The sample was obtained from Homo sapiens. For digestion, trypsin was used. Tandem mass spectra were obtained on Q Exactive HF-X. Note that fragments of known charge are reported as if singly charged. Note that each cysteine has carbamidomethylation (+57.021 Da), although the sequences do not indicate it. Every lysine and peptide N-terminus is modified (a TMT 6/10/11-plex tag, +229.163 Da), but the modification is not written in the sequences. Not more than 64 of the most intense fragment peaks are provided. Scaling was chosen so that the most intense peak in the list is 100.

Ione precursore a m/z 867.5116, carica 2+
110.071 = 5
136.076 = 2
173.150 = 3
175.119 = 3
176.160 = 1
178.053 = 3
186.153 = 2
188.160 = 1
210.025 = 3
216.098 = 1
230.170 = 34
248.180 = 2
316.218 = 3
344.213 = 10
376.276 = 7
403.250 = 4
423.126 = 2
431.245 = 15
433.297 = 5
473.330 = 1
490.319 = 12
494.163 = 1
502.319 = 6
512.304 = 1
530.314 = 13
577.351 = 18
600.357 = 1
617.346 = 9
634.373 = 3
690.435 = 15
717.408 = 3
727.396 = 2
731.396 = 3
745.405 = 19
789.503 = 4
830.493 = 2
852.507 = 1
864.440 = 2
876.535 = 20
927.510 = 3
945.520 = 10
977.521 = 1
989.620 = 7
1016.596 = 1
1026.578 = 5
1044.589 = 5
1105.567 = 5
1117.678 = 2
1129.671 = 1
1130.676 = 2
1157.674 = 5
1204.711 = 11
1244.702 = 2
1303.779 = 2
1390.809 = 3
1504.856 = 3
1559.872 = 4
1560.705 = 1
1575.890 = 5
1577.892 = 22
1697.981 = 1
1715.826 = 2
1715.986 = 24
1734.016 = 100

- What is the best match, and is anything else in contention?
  {"NSVSQISVLSGGK": 0.99}

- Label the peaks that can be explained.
  - parent, 1734.016
- intact tag, 230.170
- y7, 876.535
- b5, 745.405
- y4, 577.351
- y5, 690.435
- b2, 431.245
- b3, 530.314
- y3, 490.319
- y10, 1204.711
- b7, 945.520
- b1, 344.213
- b4, 617.346
- y1, 376.276
- y8, 989.620
- a3, 502.319
- b9, 1157.674
- y2, 433.297
- b8, 1044.589
- b8-H2O, 1026.578
- y6, 789.503
- a2, 403.250
- a5, 717.408
- b7-H2O, 927.510
- y12, 1390.809
- a1, 316.218
- b5-H2O, 727.396
- y9, 1117.678
- b10, 1244.702
- y11, 1303.779
- a9 isotope, 1130.676
- a9, 1129.671
- int SQ, 216.098
- a8, 1016.596
- b3-H2O, 512.304

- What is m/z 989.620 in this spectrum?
  At m/z 989.620: y8, corresponding to the last 8 residues (ISVLSGGK), charge 1+.

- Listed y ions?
  y1, y2, y3, y4, y5, y6, y7, y8, y9, y10, y11 and y12.

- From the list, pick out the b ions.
  b1, b2, b3, b4, b5, b7, b8, b9 and b10.